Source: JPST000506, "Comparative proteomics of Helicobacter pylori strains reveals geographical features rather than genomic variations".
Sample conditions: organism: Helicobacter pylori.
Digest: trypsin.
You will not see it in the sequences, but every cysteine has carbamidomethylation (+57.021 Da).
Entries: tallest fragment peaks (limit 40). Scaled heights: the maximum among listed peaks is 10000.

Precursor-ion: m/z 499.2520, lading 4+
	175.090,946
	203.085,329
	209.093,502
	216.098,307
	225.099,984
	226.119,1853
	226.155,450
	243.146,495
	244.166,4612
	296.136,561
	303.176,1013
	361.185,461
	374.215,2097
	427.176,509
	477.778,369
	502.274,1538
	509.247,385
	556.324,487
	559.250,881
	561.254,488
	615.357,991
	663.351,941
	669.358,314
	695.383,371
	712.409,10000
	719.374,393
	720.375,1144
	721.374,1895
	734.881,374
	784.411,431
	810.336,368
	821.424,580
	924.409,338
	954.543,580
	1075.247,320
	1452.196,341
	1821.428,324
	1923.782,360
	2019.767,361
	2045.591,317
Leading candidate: MASHVNEDGVNKPIQAGAR
Match confidence: 0.99
Other possibilities: nothing close
Modifications: none
Chemical formula: C82H136N28O28S
Theoretical neutral mass: 1992.9800 Da
Intensity explained: 55%
Bond coverage: 9 of 18
Observed mass: 1992.979 Da
Order not fixed by the main ion series: M1-A2, S3-H4, N6-V10, N11-K12, G17-R19
Assigned peaks: 303.176 [y3]; 374.215 [y4]; 502.274 [y5]; 615.357 [y6]; 712.409 [y7]; 954.543 [y9]; 477.778 [y9^2+]; 734.881 [y14^2+]; 784.411 [y15^2+]; 203.085 [b2]; 427.176 [b4]; 695.383 [y7-NH3]; 175.090 [a2]; 225.099 [internal SH]; 226.155 [internal KP]; 243.146 [internal NK]; 296.136 [internal ASH]